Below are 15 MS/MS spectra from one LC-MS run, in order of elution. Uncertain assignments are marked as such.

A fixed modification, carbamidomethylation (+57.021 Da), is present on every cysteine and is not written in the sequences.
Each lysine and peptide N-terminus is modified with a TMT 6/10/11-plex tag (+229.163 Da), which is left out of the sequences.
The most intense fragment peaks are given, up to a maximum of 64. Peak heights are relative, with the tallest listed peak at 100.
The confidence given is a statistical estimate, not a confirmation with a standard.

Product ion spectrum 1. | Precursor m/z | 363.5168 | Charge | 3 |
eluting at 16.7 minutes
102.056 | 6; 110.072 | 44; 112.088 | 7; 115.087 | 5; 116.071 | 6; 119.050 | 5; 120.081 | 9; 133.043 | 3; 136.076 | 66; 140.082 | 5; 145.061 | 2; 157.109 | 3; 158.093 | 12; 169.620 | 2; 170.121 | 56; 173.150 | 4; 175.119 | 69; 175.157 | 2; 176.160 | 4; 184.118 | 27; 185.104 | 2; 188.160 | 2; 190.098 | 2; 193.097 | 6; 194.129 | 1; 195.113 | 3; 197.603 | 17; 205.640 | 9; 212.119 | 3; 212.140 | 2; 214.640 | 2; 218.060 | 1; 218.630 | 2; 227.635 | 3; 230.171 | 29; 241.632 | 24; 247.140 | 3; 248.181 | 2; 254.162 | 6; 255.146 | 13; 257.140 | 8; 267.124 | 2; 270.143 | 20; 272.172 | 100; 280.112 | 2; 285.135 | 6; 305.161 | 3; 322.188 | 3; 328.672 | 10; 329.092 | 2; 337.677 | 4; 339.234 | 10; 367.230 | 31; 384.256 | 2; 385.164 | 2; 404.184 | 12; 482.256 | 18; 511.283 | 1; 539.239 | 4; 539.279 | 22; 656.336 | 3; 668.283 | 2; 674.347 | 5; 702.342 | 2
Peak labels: none
Likeliest peptide: unassigned

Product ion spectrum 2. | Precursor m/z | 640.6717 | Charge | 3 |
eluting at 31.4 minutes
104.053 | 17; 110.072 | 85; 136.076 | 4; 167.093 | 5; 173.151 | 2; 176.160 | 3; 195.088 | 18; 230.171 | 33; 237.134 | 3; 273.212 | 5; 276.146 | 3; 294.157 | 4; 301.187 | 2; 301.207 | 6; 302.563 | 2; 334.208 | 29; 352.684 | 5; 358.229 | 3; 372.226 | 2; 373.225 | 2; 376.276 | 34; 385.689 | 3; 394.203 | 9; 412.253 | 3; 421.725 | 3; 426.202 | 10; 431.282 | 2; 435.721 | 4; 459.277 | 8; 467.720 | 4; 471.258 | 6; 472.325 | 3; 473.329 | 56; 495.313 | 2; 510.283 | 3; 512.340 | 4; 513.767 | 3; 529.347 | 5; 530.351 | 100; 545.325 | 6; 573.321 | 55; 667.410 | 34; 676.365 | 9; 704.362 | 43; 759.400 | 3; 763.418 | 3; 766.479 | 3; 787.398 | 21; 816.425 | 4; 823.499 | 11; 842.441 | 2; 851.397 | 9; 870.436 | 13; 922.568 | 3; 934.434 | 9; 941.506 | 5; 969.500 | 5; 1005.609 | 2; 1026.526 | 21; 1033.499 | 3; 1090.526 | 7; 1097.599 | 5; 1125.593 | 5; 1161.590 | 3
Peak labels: 376.276 = y(1), 473.329 = y(2), 530.351 = y(3), 667.410 = y(4), 334.208 = y(4) 2+, 766.479 = y(5), 823.499 = y(6), 412.253 = y(6) 2+, 922.568 = y(7), 301.207 = b(1), 358.229 = b(2), 459.277 = b(3), 573.321 = b(4), 704.362 = b(5), 851.397 = b(6), 512.340 = y(3)-H2O, 1005.609 = y(8)-CH4SO, 787.398 = b(6)-CH4SO, 934.434 = b(7)-CH4SO, 1033.499 = b(8)-CH4SO, 1090.526 = b(9)-CH4SO, 273.212 = a(1), 431.282 = a(3), 545.325 = a(4), 676.365 = a(5), 167.093 = int(HG-CO), 195.088 = int(HG), 237.134 = int(VH), 294.157 = int(GVH), 104.053 = imm M, 110.072 = imm H, 230.171 = tag ion
Likeliest peptide: AGTNMM[Oxidation]M[Oxidation]VGVHGPK
Match confidence: 99%
Lower-ranked matches: none
Monoisotopic mass: 1918.9833 Da
Error: +5.2 ppm
Order taken from the database: none

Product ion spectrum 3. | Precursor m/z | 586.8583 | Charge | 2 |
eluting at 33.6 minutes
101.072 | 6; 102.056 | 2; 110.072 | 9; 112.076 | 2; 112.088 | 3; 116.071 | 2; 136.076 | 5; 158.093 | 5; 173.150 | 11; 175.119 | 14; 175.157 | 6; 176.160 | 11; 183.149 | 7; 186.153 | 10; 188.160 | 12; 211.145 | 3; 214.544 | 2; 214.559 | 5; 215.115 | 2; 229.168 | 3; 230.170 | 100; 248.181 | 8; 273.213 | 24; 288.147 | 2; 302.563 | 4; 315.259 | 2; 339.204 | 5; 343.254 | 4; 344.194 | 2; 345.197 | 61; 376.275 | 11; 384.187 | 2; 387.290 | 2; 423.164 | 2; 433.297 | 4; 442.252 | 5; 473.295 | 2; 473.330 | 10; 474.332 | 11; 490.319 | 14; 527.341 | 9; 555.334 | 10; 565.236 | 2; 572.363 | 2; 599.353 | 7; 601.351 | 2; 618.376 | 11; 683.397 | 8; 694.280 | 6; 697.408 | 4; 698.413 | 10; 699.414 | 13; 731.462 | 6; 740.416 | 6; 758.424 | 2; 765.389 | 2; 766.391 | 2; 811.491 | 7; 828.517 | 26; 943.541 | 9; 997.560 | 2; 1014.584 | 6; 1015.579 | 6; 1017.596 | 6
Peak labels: none
Likeliest peptide: no reliable match

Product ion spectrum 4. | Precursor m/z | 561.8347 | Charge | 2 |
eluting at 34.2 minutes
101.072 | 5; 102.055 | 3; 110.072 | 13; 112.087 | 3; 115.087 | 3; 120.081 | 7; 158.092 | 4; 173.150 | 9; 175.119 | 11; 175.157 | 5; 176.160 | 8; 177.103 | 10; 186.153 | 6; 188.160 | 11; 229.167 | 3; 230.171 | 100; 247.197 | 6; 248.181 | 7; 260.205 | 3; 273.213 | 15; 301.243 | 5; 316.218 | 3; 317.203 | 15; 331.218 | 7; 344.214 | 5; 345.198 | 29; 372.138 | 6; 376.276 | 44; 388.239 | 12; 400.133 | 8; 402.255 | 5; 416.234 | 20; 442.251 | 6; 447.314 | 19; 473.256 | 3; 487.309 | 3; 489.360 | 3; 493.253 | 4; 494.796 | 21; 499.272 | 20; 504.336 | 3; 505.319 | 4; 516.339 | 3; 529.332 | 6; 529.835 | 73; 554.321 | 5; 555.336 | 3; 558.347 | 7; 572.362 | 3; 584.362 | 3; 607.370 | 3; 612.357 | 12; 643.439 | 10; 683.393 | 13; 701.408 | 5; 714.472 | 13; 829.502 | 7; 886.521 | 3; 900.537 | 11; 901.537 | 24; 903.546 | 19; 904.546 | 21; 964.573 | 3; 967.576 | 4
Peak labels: none
Likeliest peptide: no reliable match

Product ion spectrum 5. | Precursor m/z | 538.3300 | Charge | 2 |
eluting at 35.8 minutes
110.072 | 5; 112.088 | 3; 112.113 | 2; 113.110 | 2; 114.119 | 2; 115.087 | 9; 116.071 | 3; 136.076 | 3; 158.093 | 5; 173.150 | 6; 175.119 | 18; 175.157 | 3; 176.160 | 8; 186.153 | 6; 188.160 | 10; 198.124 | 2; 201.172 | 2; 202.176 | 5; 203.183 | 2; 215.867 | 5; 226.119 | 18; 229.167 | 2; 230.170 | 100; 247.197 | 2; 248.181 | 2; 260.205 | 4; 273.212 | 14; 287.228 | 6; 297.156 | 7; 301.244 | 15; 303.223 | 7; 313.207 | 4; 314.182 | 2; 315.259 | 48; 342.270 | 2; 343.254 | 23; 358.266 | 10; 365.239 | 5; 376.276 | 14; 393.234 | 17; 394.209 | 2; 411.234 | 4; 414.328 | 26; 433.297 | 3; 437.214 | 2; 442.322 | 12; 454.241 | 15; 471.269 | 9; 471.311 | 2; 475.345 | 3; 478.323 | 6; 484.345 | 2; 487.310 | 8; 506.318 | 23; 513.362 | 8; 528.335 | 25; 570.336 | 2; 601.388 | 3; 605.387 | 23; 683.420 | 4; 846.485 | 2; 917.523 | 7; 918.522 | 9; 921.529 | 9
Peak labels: 175.119 = y(1), 471.269 = y(4), 570.336 = y(5), 683.420 = y(6), 393.234 = b(1), 506.318 = b(2), 605.387 = b(3), 158.093 = y(1)-NH3, 454.241 = y(4)-NH3, 365.239 = a(1), 478.323 = a(2), 297.156 = int(PQA), 112.088 = imm R-NH3, 136.076 = imm Y, 230.170 = tag ion
Likeliest peptide: YLVPQAR
Match confidence: 55%
Lower-ranked matches: something else, probability 45%

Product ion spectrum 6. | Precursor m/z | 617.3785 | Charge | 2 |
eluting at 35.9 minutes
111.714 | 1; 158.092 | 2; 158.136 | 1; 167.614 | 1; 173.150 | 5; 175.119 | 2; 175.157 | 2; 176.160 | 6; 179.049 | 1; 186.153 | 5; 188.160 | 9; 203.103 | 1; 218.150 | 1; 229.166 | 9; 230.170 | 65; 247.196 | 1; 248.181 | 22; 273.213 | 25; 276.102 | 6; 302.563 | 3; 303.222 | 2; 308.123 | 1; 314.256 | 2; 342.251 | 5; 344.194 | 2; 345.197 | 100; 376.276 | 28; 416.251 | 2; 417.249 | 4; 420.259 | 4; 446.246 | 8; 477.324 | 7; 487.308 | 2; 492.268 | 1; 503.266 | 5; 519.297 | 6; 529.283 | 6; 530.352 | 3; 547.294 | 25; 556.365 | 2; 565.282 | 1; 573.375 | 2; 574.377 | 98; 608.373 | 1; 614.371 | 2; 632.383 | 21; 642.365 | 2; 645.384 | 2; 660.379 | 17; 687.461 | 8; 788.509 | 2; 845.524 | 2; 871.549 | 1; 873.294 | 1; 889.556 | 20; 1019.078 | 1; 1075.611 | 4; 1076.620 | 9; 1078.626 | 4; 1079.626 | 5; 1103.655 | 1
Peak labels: none
Likeliest peptide: no confident match

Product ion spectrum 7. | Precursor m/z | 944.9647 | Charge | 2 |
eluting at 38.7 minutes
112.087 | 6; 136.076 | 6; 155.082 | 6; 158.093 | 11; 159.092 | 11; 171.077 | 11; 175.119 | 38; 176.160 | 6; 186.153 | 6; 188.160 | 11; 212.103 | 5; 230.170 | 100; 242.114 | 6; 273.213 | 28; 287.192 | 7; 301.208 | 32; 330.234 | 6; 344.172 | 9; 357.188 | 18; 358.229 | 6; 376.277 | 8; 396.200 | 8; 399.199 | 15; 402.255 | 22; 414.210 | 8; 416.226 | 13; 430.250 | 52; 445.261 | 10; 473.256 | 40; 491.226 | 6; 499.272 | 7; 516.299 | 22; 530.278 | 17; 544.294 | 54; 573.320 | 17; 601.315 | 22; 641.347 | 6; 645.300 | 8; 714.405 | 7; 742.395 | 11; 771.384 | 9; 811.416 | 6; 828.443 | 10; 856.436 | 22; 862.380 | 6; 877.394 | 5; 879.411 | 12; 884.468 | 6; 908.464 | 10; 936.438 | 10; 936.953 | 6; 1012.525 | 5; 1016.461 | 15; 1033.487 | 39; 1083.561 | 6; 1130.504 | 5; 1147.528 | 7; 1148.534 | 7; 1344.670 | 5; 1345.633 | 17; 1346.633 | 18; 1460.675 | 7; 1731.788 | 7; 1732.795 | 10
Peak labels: none
Likeliest peptide: no peptide assigned

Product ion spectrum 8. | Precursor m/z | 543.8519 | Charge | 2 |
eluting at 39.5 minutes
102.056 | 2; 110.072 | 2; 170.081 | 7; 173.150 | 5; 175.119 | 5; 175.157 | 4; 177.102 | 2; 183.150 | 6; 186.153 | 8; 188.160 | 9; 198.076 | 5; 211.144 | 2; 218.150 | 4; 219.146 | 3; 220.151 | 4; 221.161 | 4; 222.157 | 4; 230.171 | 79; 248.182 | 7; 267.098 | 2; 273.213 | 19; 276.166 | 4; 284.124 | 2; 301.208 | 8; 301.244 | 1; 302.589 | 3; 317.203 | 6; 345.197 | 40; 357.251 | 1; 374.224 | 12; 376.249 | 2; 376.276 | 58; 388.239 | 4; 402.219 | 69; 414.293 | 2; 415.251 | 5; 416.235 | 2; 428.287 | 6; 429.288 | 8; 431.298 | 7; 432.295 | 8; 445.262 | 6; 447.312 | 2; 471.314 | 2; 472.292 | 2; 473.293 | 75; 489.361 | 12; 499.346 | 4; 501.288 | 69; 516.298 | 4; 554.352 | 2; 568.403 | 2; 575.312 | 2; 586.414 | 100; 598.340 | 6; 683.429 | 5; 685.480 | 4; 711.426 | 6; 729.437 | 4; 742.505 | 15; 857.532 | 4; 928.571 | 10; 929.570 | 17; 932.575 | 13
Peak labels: none
Likeliest peptide: no reliable match

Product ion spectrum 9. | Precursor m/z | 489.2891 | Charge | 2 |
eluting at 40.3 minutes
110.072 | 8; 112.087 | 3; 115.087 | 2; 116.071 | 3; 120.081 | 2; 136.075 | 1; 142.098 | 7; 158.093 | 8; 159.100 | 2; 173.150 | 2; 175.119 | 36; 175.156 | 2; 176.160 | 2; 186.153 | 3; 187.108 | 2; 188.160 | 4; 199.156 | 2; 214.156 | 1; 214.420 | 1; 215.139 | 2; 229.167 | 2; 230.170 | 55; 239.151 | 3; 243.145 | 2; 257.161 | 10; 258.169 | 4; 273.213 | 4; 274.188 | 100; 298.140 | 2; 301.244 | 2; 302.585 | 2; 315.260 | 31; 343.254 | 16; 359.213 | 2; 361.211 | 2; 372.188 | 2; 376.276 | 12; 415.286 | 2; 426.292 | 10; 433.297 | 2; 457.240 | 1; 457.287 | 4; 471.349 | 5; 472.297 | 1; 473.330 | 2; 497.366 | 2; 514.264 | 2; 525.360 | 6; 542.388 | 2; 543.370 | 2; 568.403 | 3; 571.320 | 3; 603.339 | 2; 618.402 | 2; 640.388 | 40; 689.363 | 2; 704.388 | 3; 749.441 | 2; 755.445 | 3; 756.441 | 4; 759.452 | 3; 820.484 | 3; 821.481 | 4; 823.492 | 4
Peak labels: none
Likeliest peptide: not identified

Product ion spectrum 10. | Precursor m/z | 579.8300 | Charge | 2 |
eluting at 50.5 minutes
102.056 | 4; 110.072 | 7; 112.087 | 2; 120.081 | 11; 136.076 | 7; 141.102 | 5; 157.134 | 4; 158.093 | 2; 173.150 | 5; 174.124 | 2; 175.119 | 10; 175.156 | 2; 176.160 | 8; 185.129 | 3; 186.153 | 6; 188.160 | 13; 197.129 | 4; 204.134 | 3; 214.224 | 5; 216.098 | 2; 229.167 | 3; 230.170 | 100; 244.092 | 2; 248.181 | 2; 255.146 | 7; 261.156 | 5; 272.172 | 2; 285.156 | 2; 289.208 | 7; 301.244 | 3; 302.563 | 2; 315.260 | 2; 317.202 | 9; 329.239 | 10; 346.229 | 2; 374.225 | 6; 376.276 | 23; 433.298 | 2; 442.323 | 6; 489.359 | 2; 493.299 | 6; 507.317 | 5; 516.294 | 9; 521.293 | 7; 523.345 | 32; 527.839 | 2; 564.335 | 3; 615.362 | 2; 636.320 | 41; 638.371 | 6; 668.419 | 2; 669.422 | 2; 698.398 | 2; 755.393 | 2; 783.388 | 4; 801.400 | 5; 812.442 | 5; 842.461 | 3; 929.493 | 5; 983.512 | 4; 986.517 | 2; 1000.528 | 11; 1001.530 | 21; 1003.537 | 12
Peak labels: none
Likeliest peptide: none found

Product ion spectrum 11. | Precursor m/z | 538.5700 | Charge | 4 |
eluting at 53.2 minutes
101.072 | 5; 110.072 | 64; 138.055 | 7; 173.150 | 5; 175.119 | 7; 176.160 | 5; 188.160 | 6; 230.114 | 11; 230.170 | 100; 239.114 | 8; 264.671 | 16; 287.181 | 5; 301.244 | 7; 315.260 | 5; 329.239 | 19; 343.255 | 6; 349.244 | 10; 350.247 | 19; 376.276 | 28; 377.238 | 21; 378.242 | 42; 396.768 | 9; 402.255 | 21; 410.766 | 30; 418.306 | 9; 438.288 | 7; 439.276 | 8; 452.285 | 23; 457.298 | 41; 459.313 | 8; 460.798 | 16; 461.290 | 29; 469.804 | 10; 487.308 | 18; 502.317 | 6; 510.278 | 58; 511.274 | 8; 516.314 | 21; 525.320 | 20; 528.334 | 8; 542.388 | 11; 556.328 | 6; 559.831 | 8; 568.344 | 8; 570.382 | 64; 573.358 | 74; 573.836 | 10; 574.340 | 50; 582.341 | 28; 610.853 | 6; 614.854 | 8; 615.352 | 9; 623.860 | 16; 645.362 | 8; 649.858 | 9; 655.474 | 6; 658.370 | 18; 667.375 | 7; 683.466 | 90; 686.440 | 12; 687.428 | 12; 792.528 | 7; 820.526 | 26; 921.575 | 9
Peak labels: 376.276 = y(1), 343.255 = b(1), 457.298 = b(2), 570.382 = b(3), 683.466 = b(4), 820.526 = b(5), 410.766 = b(5) 2+, 487.308 = y(2)-NH3, 402.255 = b(5)-NH3 2+, 645.362 = b(10)-H2O 2+, 315.260 = a(1), 542.388 = a(3), 655.474 = a(4), 792.528 = a(5), 101.072 = imm Q, 110.072 = imm H, 230.170 = tag ion
Likeliest peptide: LNLLHSQNTGLLNQK
Match confidence: 45%
Lower-ranked matches: something else, probability 55%

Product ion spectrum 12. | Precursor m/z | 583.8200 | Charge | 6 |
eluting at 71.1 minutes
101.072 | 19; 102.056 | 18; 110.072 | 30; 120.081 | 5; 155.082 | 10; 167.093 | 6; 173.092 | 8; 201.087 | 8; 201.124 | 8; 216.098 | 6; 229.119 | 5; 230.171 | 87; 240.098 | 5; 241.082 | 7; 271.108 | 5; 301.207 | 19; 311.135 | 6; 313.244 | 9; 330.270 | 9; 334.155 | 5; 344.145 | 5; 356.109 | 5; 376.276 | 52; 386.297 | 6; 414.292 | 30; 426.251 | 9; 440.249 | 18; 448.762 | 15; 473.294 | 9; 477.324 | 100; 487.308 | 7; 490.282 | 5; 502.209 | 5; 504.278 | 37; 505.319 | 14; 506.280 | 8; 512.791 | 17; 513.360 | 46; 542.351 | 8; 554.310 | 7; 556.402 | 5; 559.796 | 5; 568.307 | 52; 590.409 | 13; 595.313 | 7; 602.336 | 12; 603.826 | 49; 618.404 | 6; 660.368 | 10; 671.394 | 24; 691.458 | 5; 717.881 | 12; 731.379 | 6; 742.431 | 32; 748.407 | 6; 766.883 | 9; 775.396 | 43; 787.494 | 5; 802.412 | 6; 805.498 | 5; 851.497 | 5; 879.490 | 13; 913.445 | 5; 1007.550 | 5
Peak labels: 376.276 = y(1), 301.207 = b(1), 414.292 = b(2), 542.351 = b(3), 671.394 = b(4), 742.431 = b(5), 879.490 = b(6), 440.249 = b(6) 2+, 1007.550 = b(7), 504.278 = b(7) 2+, 568.307 = b(8) 2+, 559.796 = b(8)-NH3 2+, 386.297 = a(2), 851.497 = a(6), 344.145 = int(LDD), 602.336 = int(EDK), 731.379 = int(EEDK), 101.072 = imm Q, 102.056 = imm E, 110.072 = imm H, 230.171 = tag ion
Likeliest peptide: ALQEAHQQTLDDLQAEEDKVNSLSK
Match confidence: 90%
Lower-ranked matches: none
Monoisotopic mass: 3496.8618 Da
Error: +4.2 ppm
Order taken from the database: T9-S24

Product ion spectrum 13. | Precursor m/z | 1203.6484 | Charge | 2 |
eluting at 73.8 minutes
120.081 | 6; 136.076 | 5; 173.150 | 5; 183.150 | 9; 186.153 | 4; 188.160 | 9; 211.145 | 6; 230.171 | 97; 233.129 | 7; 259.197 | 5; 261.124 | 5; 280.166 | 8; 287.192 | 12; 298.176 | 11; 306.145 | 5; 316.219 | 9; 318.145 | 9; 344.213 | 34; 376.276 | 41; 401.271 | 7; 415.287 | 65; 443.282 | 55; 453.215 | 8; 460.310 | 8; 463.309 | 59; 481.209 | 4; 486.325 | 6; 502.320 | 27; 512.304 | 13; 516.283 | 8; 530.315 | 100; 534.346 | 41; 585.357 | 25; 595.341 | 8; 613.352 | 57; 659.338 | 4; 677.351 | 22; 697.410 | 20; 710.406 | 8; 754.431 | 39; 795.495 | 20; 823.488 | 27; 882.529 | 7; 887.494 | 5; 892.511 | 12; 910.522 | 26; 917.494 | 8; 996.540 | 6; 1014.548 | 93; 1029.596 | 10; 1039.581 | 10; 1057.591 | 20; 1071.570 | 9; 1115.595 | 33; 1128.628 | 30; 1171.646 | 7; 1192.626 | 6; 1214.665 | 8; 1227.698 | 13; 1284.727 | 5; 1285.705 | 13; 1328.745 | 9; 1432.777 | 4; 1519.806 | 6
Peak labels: 376.276 = y(1), 463.309 = y(2), 534.346 = y(3), 697.410 = y(4), 754.431 = y(5), 917.494 = y(6), 1014.548 = y(7), 1115.595 = y(8), 1214.665 = y(9), 1285.705 = y(10), 1432.777 = y(11), 1519.806 = y(12), 287.192 = b(1), 344.213 = b(2), 443.282 = b(3), 530.315 = b(4), 677.351 = b(5), 887.494 = b(7), 1192.626 = b(10), 996.540 = y(7)-H2O, 512.304 = b(4)-H2O, 613.352 = b(5)-CH4SO, 659.338 = b(5)-H2O, 710.406 = b(6)-CH4SO, 823.488 = b(7)-CH4SO, 910.522 = b(8)-CH4SO, 1057.591 = b(9)-CH4SO, 1128.628 = b(10)-CH4SO, 1227.698 = b(11)-CH4SO, 1328.745 = b(12)-CH4SO, 259.197 = a(1), 316.219 = a(2), 415.287 = a(3), 502.320 = a(4), 1171.646 = prec-CH4SO 2+, 183.150 = int(PL-CO), 211.145 = int(PL), 233.129 = int(PY-CO), 261.124 = int(PY), 280.166 = int(PLS-H2O), 298.176 = int(PLS), 306.145 = int(SFA), 318.145 = int(PYG), 481.209 = int(PYGY), 516.283 = int(PLSFA), 120.081 = imm F, 136.076 = imm Y, 230.171 = tag ion
Likeliest peptide: GGVSM[Oxidation]PLSFAVTPYGYASK
Match confidence: 99%
Lower-ranked matches: none
Monoisotopic mass: 2405.2707 Da
Error: +4.8 ppm
Order taken from the database: P6-L7

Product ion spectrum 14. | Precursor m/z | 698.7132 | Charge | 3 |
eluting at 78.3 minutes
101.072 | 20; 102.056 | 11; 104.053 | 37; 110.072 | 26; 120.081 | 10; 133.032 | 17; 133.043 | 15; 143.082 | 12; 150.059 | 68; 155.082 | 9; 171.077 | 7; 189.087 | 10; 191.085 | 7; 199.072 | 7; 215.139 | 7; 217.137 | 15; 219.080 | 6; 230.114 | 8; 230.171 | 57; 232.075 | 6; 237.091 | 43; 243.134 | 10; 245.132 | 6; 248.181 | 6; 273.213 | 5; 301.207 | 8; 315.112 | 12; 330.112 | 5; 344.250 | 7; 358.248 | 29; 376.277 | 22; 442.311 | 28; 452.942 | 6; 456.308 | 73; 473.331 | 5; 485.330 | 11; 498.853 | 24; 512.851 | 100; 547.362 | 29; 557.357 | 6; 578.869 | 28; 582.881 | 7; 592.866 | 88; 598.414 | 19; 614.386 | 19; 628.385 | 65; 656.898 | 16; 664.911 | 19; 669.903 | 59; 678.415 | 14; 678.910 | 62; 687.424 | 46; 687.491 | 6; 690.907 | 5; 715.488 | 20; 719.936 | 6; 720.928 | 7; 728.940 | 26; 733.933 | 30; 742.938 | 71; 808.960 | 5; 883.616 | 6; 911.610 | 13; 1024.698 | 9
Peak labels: none
Likeliest peptide: unassigned

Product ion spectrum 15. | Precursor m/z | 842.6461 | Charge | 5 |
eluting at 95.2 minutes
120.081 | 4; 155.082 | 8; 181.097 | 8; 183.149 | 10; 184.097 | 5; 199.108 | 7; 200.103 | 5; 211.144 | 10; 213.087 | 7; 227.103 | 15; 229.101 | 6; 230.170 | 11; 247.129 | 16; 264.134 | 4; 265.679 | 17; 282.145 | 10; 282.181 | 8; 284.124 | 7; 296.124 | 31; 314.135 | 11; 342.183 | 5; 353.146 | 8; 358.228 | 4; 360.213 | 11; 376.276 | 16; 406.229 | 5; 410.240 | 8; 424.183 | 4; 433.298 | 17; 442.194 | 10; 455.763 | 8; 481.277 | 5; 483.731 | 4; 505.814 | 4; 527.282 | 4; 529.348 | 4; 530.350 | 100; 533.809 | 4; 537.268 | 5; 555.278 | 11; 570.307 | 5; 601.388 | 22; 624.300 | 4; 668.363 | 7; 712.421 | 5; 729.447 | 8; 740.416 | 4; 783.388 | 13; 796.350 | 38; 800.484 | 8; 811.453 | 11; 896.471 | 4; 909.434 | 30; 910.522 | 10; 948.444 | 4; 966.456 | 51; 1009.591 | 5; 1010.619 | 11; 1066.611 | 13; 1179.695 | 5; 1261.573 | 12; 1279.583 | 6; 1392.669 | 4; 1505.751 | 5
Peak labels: 376.276 = y(1), 433.298 = y(2), 530.350 = y(3), 265.679 = y(3) 2+, 601.388 = y(4), 729.447 = y(5), 800.484 = y(6), 1010.619 = y(8), 505.814 = y(8) 2+, 537.268 = b(2), 624.300 = b(3), 796.350 = b(5), 909.434 = b(6), 966.456 = b(7), 1279.583 = b(10), 1392.669 = b(11), 1505.751 = b(12), 712.421 = y(5)-NH3, 948.444 = b(7)-H2O, 1261.573 = b(10)-H2O, 155.082 = int(GP), 181.097 = int(PT-H2O), 183.149 = int(LP-CO), 199.108 = int(PT), 200.103 = int(AQ), 211.144 = int(LP), 213.087 = int(PD), 227.103 = int(PE), 229.101 = int(PM), 282.181 = int(PLA), 284.124 = int(GPE), 296.124 = int(PES-H2O), 314.135 = int(PES), 342.183 = int(PML), 410.240 = int(PLAQ), 442.194 = int(PDTQ), 481.277 = int(PLAQA), 555.278 = int(PDTQL), 668.363 = int(PDTQLL), 120.081 = imm F, 230.170 = tag ion
Likeliest peptide: FCSGDLGPESILPDTQLLDPMLAEAPTTPLAQAPGK
Match confidence: 90%
Lower-ranked matches: none
Monoisotopic mass: 4208.1791 Da
Error: +3.6 ppm
Order taken from the database: F1-C2, G4-D5, P8-S10, P13-T28, P29-L30

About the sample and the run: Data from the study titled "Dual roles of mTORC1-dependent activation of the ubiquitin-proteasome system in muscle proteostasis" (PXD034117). The sample comes from Mus musculus. Recorded for this sample: material: skeletal muscle. The peptides result from digestion with trypsin. The measurements were made on Q Exactive HF.